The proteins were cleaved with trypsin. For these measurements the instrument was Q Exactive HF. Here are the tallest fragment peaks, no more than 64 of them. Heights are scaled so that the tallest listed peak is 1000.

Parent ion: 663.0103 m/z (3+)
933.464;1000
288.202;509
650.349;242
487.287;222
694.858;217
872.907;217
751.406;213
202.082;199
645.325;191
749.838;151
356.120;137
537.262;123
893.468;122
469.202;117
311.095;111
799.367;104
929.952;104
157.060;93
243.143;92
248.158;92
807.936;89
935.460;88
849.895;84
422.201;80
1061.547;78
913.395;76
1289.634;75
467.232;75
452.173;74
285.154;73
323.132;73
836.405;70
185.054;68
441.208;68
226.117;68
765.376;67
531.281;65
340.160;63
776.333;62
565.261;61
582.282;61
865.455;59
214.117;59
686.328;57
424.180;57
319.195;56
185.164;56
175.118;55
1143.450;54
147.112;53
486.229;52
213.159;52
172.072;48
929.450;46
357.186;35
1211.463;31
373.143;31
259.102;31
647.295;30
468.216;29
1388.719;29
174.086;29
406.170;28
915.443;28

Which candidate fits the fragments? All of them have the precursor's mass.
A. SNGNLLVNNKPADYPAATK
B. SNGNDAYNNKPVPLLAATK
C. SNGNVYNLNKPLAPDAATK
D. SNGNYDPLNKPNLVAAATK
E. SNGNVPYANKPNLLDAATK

Answer: A
Match counts for b and y ions: 22 for A, 9 for B, 8 for C, 8 for D and 8 for E.

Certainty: 99%
Peak labels:
- y1, 147.112
- NG internal, 172.072
- a2, 174.086
- b2-17, 185.054
- LV-28 internal, 185.164
- b2, 202.082
- LV internal, 213.159
- VN internal, 214.117
- NK internal, 243.143
- y2, 248.158
- b3, 259.102
- GNL internal, 285.154
- y3, 319.195
- b4-17, 356.120
- NNK internal, 357.186
- b4, 373.143
- y9(2+), 467.232
- b5-18, 468.216
- b5-17, 469.202
- b5, 486.229
- y5, 487.287
- y10(2+), 531.281
- b6-17, 582.282
- y12(2+), 645.325
- y6, 650.349
- y13(2+), 694.858
- y14(2+), 751.406
- y7, 765.376
- y15(2+), 807.936
- y8, 836.405
- y17(2+), 893.468
- y9-18, 915.443
- y9, 933.464
- y10, 1061.547
- y12, 1289.634
- y13, 1388.719